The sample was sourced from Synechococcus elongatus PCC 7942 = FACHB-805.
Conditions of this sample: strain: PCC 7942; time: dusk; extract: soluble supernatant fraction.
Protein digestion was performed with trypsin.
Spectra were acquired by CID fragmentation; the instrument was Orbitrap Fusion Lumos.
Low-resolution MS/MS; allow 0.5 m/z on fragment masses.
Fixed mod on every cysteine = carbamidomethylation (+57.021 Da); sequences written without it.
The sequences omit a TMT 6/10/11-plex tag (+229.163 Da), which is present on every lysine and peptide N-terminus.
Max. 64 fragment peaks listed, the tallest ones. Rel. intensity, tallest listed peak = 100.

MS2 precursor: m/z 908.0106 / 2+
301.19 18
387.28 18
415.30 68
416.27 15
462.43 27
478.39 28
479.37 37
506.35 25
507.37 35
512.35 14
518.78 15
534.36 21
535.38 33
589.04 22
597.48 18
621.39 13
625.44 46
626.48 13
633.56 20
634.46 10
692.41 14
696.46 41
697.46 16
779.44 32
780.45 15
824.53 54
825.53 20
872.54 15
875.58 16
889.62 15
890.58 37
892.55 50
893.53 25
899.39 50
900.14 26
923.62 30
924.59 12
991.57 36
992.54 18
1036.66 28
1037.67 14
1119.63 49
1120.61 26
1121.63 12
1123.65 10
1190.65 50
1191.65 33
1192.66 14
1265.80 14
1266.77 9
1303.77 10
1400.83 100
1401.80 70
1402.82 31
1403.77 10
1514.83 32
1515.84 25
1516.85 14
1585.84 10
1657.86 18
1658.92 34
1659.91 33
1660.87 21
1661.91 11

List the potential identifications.
1. ANPLAQVLSAAMMLR (0.99)

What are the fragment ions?
- y13, 1400.83
- y13 M+1, 1401.80
- b2, 415.30
- b6, 824.53
- p-18^2, 899.39
- y11, 1190.65
- y8, 892.55
- y10, 1119.63
- b4, 625.44
- b5, 696.46
- y9, 991.57
- y11 M+1, 1191.65
- y7, 779.44
- y14, 1514.83
- b7, 923.62
- b8, 1036.66
- y10 M+1, 1120.61
- y14 M+1, 1515.84
- y8 M+1, 893.53
- b6 M+1, 825.53
- a2, 387.28
- b1, 301.19
- a4, 597.48
- y9 M+1, 992.54
- b5 M+1, 697.46
- y8-17, 875.58
- b2 M+1, 416.27
- y7 M+1, 780.45
- y6, 692.41
- b8 M+1, 1037.67
- b3, 512.35
- b11, 1265.80
- y5, 621.39
- b4 M+1, 626.48
- b7 M+1, 924.59
- b9, 1123.65
- y12, 1303.77
- b11 M+1, 1266.77

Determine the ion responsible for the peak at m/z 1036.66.
m/z: 1036.66 | Ion: b8 | Description: the first 8 residues (ANPLAQVL), charge 1+

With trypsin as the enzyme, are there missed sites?
Missed cleavages: none.

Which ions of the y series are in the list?
y5, y6, y7, y8, y9, y10, y11, y12, y13 and y14.

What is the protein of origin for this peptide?
3-isopropylmalate dehydrogenase (leuB, Q31N34), residues 295 to 309.